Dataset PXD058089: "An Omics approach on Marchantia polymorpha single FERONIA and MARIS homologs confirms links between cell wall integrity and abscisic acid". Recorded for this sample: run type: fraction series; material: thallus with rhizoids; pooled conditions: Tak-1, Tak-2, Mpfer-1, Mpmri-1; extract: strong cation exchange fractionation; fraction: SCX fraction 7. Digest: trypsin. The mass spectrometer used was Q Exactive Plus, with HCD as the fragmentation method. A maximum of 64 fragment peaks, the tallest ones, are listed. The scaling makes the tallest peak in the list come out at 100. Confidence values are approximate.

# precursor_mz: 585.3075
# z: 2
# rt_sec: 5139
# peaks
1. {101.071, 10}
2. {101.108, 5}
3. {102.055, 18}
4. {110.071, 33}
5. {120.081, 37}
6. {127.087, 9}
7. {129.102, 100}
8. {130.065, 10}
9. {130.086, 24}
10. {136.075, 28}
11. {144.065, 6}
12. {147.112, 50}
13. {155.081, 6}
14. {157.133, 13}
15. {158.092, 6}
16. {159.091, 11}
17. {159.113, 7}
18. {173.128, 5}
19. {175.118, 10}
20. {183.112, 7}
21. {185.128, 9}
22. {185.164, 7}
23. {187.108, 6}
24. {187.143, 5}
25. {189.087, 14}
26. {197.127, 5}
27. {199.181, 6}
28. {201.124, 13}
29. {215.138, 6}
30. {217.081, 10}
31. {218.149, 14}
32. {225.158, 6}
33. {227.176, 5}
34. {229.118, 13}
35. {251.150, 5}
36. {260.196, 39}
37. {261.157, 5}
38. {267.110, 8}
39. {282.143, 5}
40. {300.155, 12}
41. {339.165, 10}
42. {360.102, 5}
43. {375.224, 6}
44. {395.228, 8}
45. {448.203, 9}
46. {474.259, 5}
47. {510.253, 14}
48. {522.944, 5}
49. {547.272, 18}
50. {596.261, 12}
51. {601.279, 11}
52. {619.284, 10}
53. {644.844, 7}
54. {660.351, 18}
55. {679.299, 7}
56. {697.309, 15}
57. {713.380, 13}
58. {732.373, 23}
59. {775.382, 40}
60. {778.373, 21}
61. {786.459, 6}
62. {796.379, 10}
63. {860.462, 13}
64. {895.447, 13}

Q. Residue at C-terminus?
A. Lysine (K)

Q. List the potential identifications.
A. (pyro)-QVALDLVDDAK
Posterior probability: 99%

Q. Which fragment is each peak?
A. 101.071: imm Q; 101.108: imm K; 129.102: y1-H2O; 130.086: y1-NH3; 147.112: y1; 183.112: a2; 201.124: y2-NH3; 218.149: y2; 282.143: b3; 300.155: ALD internal; 395.228: b4; 448.203: y4; 510.253: b5; 547.272: y5; 660.351: y6; 775.382: y7

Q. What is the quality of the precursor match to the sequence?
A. The theoretical m/z is 585.3061, which gives an error of +2.5 ppm.

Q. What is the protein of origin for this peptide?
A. peroxidase (AXG93_1847s1510, A0A176VIS0), residues 237 to 247.

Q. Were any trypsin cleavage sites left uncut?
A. No.